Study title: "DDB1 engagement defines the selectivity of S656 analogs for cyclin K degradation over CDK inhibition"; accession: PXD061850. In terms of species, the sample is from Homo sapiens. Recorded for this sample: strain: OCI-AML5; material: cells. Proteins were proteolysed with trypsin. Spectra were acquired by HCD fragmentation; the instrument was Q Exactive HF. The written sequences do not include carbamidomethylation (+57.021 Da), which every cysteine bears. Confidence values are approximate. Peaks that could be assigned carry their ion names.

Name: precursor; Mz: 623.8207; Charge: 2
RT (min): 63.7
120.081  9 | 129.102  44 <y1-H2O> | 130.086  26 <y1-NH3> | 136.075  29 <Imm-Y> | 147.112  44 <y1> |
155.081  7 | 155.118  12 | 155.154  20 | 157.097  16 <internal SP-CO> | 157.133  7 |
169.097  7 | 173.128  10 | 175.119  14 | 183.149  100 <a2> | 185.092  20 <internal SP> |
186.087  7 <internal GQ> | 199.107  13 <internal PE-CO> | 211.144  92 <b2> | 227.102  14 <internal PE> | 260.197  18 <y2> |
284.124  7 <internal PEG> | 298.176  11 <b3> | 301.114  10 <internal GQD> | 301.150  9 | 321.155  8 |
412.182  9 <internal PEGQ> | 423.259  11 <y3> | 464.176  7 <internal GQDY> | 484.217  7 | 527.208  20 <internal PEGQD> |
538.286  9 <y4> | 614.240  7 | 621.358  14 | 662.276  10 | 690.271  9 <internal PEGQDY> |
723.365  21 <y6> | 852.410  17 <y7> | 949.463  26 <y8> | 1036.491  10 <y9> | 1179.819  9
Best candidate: (+26.02)-IASPEGQDYLK
ID confidence: high
Mods: an acetaldehyde adduct on the N-terminus
Backbone bonds with an ion: 8 of 10
Source protein: RNA-splicing ligase RtcB homolog (RTCB, Q9Y3I0)
Protein positions: 298-308
Organism: Homo sapiens